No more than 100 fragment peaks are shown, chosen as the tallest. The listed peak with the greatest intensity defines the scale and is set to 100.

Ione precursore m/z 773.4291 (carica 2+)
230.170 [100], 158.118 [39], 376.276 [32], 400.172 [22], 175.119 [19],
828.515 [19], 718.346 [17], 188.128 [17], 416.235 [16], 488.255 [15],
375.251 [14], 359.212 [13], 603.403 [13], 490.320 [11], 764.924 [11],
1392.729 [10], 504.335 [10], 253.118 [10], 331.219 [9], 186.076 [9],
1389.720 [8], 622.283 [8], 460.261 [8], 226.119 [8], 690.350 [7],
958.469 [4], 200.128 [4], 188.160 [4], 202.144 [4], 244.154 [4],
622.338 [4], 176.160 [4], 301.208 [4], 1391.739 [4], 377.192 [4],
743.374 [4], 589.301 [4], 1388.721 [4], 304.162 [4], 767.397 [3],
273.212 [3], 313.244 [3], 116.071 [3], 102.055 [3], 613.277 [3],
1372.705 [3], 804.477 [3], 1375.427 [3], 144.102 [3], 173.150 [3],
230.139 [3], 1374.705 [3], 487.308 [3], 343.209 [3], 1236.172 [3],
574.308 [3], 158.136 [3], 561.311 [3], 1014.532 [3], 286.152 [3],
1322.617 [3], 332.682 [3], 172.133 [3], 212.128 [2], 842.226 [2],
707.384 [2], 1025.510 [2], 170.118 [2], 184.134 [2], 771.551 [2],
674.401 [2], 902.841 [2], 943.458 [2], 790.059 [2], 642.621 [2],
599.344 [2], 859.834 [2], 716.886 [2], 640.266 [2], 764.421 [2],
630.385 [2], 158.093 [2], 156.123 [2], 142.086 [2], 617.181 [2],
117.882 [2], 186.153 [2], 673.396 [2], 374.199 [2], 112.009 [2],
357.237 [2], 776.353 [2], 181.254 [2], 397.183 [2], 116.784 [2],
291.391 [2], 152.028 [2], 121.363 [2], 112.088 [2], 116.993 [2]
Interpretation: [TMT6plex]-EETEPQVQK[TMT6plex]
Probability correct: 0.99
Modified residues: a TMT 6/10/11-plex tag on the N-terminus and a TMT 6/10/11-plex tag on K9
Molecular formula: C61[13C]8H114N14[15N]2O23
Matched intensity: 42%
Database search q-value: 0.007
Organism: Mus musculus
Residues whose order the peaks leave open: P5-Q6
Peak annotations: immonium E (102.055); tag ion (230.170); a1+ (331.219); b1+ (359.212); y1+ (376.276); a2+ (460.261); y2-NH3+ (487.308); b2+ (488.255); y2+ (504.335); a3+ (561.311); b3+ (589.301); y3+ (603.403); a4+ (690.350); b4+ (718.346); precursor-H2O++ (764.421); precursor-NH3++ (764.924); y5+ (828.515); b6+ (943.458)

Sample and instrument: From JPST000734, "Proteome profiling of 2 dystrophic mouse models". The sample was obtained from Mus musculus. Sample details: strain: C57BL/6 background; material: tibialis anterior muscle; health: mixed: healthy and Duchenne muscular dystrophy models; time: 16 weeks of age; multiplexed genotypes: wild type, mdx, mdx52 (3 mice each); fraction: IEF fraction 31. The proteins were cleaved with trypsin. Which instrument and fragmentation? Q Exactive and HCD.